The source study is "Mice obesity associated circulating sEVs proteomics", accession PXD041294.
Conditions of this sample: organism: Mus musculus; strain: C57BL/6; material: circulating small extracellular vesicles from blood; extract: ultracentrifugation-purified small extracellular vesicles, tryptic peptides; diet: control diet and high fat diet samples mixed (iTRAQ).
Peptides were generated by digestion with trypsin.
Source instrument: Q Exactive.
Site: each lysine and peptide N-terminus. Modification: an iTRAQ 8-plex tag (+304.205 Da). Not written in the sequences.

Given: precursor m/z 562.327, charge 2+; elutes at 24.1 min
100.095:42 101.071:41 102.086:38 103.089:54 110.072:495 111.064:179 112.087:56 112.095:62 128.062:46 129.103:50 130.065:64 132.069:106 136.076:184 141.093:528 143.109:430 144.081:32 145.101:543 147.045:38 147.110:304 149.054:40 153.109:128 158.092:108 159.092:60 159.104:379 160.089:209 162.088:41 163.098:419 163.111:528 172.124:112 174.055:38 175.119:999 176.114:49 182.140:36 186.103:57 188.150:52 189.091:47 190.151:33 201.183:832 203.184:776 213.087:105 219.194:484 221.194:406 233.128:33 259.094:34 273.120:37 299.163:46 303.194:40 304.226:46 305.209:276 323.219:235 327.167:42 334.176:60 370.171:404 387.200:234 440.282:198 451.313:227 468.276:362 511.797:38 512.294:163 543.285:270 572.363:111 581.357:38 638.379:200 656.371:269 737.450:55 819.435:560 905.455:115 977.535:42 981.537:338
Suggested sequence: YIGVPDR
Probability correct: 0.95
Mods: only the fixed ones
Chemical formula: C44[13C]7H82N13[15N]O14
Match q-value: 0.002
Measured neutral mass: 1122.639 Da
Explained peaks:
mz,ion
112.087,imm(R-NH3)
136.076,imm(Y)
158.092,y1-NH3
175.119,y1
273.120,y2-NH3
370.171,y3-NH3
387.200,y3
440.282,a1
468.276,b1
543.285,y5
581.357,b2
638.379,b3
656.371,y6
737.450,b4